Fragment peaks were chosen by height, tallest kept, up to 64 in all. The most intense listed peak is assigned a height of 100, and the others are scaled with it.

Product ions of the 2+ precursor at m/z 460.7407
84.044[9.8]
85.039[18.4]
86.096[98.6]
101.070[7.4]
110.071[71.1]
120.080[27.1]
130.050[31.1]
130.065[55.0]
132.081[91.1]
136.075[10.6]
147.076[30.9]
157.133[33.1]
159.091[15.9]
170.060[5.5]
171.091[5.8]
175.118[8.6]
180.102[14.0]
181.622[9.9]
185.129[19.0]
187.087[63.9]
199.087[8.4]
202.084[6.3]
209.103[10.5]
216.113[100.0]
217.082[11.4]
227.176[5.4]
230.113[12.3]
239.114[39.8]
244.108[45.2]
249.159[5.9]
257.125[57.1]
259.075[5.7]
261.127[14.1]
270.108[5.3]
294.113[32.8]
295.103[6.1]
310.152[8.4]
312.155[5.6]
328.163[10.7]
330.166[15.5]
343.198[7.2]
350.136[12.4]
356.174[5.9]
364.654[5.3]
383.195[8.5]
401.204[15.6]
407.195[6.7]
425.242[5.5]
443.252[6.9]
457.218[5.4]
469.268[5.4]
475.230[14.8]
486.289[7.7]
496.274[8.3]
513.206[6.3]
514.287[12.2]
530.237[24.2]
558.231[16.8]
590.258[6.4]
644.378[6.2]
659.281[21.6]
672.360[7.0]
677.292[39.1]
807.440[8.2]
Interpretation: LASEILM[+15.9949]Q [99%]
Modified residues: oxidation on M7
Calculated mass: 919.4685 Da
Error: -1.8 ppm
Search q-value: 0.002
Species: Arabidopsis thaliana
Residues the ladder does not order: L1-A2, S3-E4
Peak labels:
m/z 147.076: y1
m/z 294.113: y2
m/z 407.195: y3
m/z 185.129: b2
m/z 401.204: b4
m/z 514.287: b5
m/z 130.050: y1-NH3
m/z 230.113: y2-CH4SO
m/z 343.198: y3-CH4SO
m/z 672.360: y6-CH4SO
m/z 383.195: b4-H2O
m/z 496.274: b5-H2O
m/z 157.133: a2
m/z 486.289: a5
m/z 312.155: int. SEI-H2O
m/z 330.166: int. SEI
m/z 443.252: int. SEIL
m/z 84.044: immonium E-H2O
m/z 86.096: immonium L/I
m/z 101.070: immonium Q

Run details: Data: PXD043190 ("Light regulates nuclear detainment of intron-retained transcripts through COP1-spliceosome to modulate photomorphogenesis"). The sample is from Arabidopsis thaliana. Conditions of this sample: genotype: DCS2 overexpression (YFP tag); treatment: immunoprecipitation bait DCS2 (YFP tag). Digestion protease: trypsin. Fragmentation by HCD; spectra measured on Orbitrap Fusion.